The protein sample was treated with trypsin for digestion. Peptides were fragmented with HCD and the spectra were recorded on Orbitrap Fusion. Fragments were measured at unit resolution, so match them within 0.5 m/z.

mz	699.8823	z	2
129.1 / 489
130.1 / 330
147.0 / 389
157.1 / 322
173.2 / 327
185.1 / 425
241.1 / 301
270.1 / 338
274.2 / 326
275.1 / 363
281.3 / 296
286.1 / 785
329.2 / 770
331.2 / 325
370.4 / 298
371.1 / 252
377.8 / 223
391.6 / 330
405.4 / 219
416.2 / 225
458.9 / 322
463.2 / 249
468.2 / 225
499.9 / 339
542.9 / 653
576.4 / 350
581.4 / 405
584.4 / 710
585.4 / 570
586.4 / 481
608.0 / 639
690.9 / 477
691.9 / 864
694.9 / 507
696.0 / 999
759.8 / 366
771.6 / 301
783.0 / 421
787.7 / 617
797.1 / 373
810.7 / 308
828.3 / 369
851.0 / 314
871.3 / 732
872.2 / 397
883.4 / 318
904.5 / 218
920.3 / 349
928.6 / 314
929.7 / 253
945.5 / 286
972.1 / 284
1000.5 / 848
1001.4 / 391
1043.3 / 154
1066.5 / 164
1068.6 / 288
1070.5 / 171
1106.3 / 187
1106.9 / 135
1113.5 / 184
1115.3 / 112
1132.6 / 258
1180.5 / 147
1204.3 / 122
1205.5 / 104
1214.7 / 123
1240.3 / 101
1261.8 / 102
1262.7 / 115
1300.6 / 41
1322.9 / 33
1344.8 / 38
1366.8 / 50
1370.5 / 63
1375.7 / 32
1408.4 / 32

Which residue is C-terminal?
The residue is lysine (K).

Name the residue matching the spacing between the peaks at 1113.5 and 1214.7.
Between the peaks lies a gap of 101.2, matching threonine (T), for which the residue mass is 101.0.

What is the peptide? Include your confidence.
LATIEGDDPALRK [confident, 99%]

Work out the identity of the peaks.
147.0 -> y1, 416.2 -> y3, 584.4 -> y5, 871.3 -> y8, 1000.5 -> y9, 1113.5 -> y10, 1214.7 -> y11, 608.0 -> y11^2+, 185.1 -> b2, 286.1 -> b3, 129.1 -> y1-18, 157.1 -> a2, 690.9 -> parent-18^2+, 872.2 -> y8 isotope, 1001.4 -> y9 isotope